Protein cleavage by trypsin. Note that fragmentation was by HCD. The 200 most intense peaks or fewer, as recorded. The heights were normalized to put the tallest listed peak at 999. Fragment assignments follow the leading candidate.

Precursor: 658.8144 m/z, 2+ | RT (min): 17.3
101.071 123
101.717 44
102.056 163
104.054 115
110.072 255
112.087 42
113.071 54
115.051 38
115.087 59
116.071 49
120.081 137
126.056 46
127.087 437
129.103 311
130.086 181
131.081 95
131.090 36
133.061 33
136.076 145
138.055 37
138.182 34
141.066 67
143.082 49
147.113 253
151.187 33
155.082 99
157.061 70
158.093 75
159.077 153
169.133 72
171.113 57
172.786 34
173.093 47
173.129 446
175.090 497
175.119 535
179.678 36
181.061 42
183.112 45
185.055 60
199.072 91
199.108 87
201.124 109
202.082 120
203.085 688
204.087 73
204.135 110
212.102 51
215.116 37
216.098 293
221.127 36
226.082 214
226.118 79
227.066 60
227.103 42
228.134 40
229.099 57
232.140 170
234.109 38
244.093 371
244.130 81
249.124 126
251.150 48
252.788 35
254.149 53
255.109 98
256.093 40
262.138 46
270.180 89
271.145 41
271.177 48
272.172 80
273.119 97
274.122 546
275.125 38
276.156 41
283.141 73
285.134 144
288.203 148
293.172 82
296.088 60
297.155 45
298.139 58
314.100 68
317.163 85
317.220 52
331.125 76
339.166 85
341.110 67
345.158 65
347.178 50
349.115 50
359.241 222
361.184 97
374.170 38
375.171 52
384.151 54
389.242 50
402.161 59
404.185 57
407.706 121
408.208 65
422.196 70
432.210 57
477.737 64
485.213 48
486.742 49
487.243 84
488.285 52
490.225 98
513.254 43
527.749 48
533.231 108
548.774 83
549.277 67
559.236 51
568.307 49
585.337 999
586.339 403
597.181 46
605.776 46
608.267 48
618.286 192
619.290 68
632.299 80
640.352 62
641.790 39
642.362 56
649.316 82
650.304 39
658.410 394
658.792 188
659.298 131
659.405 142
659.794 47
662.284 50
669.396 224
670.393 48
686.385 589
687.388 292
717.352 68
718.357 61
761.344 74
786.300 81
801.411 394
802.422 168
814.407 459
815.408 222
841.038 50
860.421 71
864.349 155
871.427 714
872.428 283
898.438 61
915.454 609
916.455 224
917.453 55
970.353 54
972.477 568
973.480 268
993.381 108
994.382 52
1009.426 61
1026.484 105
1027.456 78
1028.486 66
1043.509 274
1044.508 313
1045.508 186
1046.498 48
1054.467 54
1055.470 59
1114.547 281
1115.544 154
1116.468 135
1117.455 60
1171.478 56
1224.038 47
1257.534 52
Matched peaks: y1 175.119, y2 232.140, y3 361.184, y4 490.225, y5 618.286, y6 717.352, y7 814.407, y7²⁺ 407.706, y8 871.427, y9 972.477, y9²⁺ 486.742, y10 1043.509, y11 1114.547, b2 203.085, b3 274.122, b4 345.158, y1-NH3 158.093, y2-NH3 215.116, y9-H2O²⁺ 477.737, y10-NH3 1026.484, y10-H2O²⁺ 513.254, y11-H2O²⁺ 548.774, b6-H2O 485.213, a2 175.090, a4 317.163, parent-NH3²⁺ 650.304, int AAT-H2O 226.118, int AAT 244.130, int GPV 254.149, int MAAT 375.171, Q immonium 101.071, E immonium 102.056, M immonium 104.054, R-NH3 immonium 112.087, b2 isotope 204.087, b3 isotope 275.125, y7²⁺ isotope 408.208, y11-H2O²⁺ isotope 549.277, y5 isotope 619.290, y6 isotope 718.357, y7 isotope 815.408, y8 isotope 872.428, y9 isotope 973.480, y10 isotope 1044.508, y10 2nd isotope 1045.508, y11 isotope 1115.544
Putative peptide: AMAATGPVQEEGR (90%)
Modifications: none
Elemental formula: C53H89N17O20S
Bond coverage: 11 of 12
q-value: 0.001
Neutral mass: 1315.614 Da